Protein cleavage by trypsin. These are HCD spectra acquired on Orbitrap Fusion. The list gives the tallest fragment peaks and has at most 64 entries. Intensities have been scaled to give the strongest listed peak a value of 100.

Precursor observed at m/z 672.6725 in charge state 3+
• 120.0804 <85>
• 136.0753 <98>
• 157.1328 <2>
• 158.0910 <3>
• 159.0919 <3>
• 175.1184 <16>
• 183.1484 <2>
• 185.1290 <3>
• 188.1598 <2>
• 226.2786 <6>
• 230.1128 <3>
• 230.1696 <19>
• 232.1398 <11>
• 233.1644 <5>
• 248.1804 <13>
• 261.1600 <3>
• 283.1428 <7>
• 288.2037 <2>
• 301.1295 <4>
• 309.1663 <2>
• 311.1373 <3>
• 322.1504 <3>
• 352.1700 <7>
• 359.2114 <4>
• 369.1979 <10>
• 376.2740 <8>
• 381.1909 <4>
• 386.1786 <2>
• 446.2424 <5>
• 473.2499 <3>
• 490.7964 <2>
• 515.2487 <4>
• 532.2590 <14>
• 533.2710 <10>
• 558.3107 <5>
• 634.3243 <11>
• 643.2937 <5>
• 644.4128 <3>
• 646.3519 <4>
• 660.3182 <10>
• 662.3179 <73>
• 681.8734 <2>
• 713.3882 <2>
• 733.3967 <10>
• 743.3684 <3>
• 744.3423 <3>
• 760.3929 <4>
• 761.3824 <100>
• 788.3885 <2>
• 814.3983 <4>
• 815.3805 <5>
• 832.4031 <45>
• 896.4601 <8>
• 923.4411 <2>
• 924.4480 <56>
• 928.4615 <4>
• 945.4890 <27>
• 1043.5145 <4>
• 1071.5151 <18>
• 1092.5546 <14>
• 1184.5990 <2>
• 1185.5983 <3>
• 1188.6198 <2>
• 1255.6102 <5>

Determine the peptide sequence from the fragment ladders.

From precursor m/z 672.6725 and charge 3+, the neutral mass comes to 2014.996 Da.

From the C-terminus, the y series, with water plus one proton (19.018) as its origin:
y1 175.1184: +156.1006 = R
y2 232.1398: +57.0214 = G
y3 369.1979: +137.0581 = H
y4 532.2590: +163.0611 = Y
y5 660.3182: +128.0592 = Q
y7 832.4031: +172.0849 = perhaps A + T (order unknown)
y8 945.4890: +113.0859 = L/I
y9 1092.5546: +147.0656 = F
y10 1255.6102: +163.0556 = Y
Delta mass, final y ion to intact peptide (MH+): 760.39 = unidentified residues

b series, N-terminal end first, starting from the mass of a proton (1.007):
b1 359.2114: +358.2041 = E with the terminal +229.16
b2 446.2424: +87.0310 = S
b3 533.2710: +87.0286 = S
b4 662.3179: +129.0469 = E
b5 761.3824: +99.0645 = V
b6 924.4480: +163.0656 = Y
b7 1071.5151: +147.0671 = F
b8 1184.5990: +113.0839 = L/I

These steps get as far as [TMT6plex]-ESSEVYFL[gap 172.0849]QYHGR, leaving the gaps open. Mass does not tell L from I, so L stands for either.

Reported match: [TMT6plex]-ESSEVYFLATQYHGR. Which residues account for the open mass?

- AT: calculated 172.085, observed 172.0849
Peptide mass: 2014.995 Da (calculated).

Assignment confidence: 99%
Identified fragments:
m/z 761.3824: b5
m/z 136.0753: immonium Y
m/z 120.0804: immonium F
m/z 662.3179: b4
m/z 924.4480: b6
m/z 832.4031: y7
m/z 945.4890: y8
m/z 230.1696: whole tag
m/z 1071.5151: b7
m/z 175.1184: y1
m/z 1092.5546: y9
m/z 532.2590: y4
m/z 232.1398: y2
m/z 634.3243: a4
m/z 660.3182: y5
m/z 533.2710: b3
m/z 369.1979: y3
m/z 352.1700: y3-NH3
m/z 283.1428: internal YF-CO
m/z 643.2937: y5-NH3
m/z 815.3805: y7-NH3
m/z 446.2424: b2
m/z 1255.6102: y10
m/z 233.1644: internal FL-CO
m/z 359.2114: b1
m/z 381.1909: y6²⁺
m/z 814.3983: y7-H2O
m/z 1043.5145: a7
m/z 928.4615: y8-NH3
m/z 301.1295: internal YH
m/z 322.1504: y5-NH3²⁺
m/z 311.1373: internal YF
m/z 743.3684: b5-H2O
m/z 261.1600: internal FL
m/z 158.0910: y1-NH3
m/z 1185.5983: b8 M+1
m/z 230.1128: internal TQ
m/z 185.1290: internal LA
m/z 473.2499: y8²⁺
m/z 744.3423: y6-NH3
m/z 1184.5990: b8
m/z 157.1328: internal LA-CO